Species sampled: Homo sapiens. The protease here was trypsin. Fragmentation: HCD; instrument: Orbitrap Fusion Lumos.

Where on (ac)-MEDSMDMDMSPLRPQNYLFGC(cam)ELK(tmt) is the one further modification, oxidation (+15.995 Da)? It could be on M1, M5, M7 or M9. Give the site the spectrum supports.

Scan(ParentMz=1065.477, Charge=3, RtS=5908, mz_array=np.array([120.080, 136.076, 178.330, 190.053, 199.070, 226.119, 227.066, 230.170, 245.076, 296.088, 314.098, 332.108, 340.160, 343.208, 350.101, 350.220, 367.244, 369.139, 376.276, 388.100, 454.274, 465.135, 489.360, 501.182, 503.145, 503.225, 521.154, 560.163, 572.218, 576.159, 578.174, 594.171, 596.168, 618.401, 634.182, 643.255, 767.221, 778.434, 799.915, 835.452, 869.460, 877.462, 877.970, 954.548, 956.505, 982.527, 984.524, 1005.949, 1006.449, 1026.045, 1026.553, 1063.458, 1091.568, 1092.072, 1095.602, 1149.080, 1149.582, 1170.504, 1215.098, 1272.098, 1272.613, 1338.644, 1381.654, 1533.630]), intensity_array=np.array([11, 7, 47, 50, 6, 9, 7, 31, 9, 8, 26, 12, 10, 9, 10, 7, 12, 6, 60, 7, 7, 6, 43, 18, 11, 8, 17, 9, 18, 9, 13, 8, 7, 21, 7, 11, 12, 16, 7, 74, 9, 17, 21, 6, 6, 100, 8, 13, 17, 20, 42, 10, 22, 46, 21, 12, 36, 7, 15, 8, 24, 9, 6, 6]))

The modification is located at M1, i.e. (ac)-M(ox)EDSMDMDMSPLRPQNYLFGC(cam)ELK(tmt). Fits M1, not M5: b1 at 190.053 and b4 at 521.154. Localization to M1 is in line with b1 at 190.053, b4 at 521.154 and b6 at 767.221; localization to M7 is not. ion(s): b1 at 190.053, b4 at 521.154 and y16²⁺ at 1091.568 | fits: M1 | does not fit: M9.

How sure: 0.99
Fragment assignments: 376.28 = y1, 489.36 = y2, 618.40 = y3, 778.43 = y4, 835.45 = y5, 982.53 = y6, 1095.60 = y7, 877.46 = y12²⁺, 1026.05 = y15²⁺, 1091.57 = y16²⁺, 1149.08 = y17²⁺, 190.05 = b1, 521.15 = b4, 767.22 = b6, 503.15 = b4-H2O, 634.18 = b5-H2O, 226.12 = PQ internal, 227.07 = ED-H2O internal, 245.08 = ED internal, 314.10 = EDS-H2O internal, 332.11 = EDS internal, 340.16 = PQN internal, 367.24 = PLR internal, 454.27 = SPLR internal, 503.23 = PQNY internal, 120.08 = F immonium, 136.08 = Y immonium, 230.17 = cleaved tag, 877.97 = y12²⁺+i, 1026.55 = y15²⁺+i, 1092.07 = y16²⁺+i